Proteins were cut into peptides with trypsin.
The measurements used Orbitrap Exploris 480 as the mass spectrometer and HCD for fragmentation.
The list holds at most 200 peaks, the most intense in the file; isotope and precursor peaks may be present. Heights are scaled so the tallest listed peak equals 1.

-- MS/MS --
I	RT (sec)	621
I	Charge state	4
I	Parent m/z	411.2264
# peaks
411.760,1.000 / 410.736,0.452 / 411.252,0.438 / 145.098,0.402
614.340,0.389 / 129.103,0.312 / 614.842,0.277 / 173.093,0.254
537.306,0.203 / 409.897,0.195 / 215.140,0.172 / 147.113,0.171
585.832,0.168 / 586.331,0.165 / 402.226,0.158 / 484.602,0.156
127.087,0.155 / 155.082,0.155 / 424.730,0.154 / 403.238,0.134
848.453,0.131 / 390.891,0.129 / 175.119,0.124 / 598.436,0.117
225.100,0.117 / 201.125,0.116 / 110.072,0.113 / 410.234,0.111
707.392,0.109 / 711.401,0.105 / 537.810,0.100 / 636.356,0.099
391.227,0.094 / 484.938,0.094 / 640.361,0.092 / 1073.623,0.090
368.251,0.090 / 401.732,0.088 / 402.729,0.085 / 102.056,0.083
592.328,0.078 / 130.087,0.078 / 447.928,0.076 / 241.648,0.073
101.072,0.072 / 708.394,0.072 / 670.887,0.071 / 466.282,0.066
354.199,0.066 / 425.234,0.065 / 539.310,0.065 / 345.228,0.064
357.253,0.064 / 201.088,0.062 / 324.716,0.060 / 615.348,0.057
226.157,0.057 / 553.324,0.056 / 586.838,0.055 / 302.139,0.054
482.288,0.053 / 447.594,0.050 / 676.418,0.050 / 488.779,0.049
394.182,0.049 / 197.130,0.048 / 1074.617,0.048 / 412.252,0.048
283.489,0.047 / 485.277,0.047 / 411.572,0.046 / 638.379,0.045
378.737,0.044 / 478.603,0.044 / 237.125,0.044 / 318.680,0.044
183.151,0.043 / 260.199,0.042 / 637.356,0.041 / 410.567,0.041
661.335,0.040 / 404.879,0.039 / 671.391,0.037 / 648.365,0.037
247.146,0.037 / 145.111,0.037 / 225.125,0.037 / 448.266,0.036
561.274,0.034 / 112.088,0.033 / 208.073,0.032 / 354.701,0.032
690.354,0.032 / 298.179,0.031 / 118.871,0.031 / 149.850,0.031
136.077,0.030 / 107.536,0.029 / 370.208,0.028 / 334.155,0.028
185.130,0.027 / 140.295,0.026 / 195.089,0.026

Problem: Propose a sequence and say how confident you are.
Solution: TAEIGPPKHASAHGIR [almost certain]

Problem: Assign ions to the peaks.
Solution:
  102.06 E immonium
  110.07 H immonium
  112.09 R-NH3 immonium
  145.10 a2
  155.08 b2-H2O
  173.09 b2
  175.12 y1
  195.09 HG internal
  201.09 AE internal
  226.16 PK internal
  241.65 y4^2+
  283.49 y8^3+
  302.14 b3
  345.23 y3
  390.89 y11^3+
  391.23 y11^3+ isotope
  424.73 y8^2+
  425.23 y8^2+ isotope
  447.59 y13^3+
  447.93 y13^3+ isotope
  448.27 y13^3+ 2nd isotope
  482.29 y4
  488.78 y9^2+
  537.31 y10^2+
  537.81 y10^2+ isotope
  553.32 y5
  585.83 y11^2+
  586.33 y11^2+ isotope
  586.84 y11^2+ 2nd isotope
  592.33 PKHASA internal
  614.34 y12^2+
  614.84 y12^2+ isotope
  615.35 y12^2+ 2nd isotope
  640.36 y6
  670.89 y13^2+
  671.39 y13^2+ isotope
  711.40 y7
  848.45 y8